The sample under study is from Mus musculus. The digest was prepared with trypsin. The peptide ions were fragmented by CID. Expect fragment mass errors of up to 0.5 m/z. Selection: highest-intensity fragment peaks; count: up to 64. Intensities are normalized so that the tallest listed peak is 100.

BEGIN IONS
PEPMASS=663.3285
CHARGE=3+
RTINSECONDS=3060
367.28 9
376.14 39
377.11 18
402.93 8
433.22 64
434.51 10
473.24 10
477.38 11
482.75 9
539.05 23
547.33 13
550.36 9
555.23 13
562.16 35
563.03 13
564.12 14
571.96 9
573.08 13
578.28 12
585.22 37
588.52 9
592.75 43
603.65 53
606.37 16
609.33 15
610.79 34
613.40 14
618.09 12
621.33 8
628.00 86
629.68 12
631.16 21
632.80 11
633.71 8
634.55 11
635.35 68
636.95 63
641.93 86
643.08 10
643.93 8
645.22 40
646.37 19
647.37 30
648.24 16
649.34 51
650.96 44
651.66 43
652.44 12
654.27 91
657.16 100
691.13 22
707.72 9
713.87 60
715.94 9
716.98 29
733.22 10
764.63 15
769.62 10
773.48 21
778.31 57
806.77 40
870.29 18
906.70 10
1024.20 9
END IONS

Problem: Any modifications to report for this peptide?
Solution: Yes (a TMT 6/10/11-plex tag on the N-terminus, oxidation on M1, carbamidomethylation on C4, carbamidomethylation on C7 and a TMT 6/10/11-plex tag on K12).

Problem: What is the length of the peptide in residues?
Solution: 12 amino acid residues.

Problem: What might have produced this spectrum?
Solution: (tmt)-M(ox)PVC(cam)YQC(cam)LEEGK(tmt) (near certain)

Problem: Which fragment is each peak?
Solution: {"376.14": "y1", "402.93": "y5(2+)", "433.22": "y2", "482.75": "y6(2+)", "555.23": "b3-H2O", "562.16": "y3", "563.03": "y3 13C", "573.08": "b3", "592.75": "b7(2+)", "628.00": "y8(2+)", "649.34": "b8(2+)", "657.16": "parent-H2O(3+)", "691.13": "y4", "713.87": "b9(2+)", "733.22": "b4", "778.31": "b10(2+)", "806.77": "b11(2+) or y11(2+)"}

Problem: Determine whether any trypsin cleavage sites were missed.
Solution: The peptide contains none.

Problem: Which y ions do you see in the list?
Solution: y1, y2, y3, y4, y5, y6 and y8.